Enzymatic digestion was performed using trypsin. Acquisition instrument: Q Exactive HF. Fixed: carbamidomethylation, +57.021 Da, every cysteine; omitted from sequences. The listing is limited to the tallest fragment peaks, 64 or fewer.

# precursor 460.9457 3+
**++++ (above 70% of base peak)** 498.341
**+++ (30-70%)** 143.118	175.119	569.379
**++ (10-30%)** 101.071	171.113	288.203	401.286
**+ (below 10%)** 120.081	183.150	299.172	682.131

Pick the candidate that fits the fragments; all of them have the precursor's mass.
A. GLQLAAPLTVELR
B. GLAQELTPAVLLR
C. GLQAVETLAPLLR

Answer: C, GLQAVETLAPLLR. Matched b and y ions stand at 4 for A, 4 for B and 7 for C.

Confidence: very high
Annotated peaks: 101.071 (Imm-Q); 143.118 (a2); 171.113 (b2); 175.119 (y1); 288.203 (y2); 299.172 (b3); 401.286 (y3); 498.341 (y4); 569.379 (y5)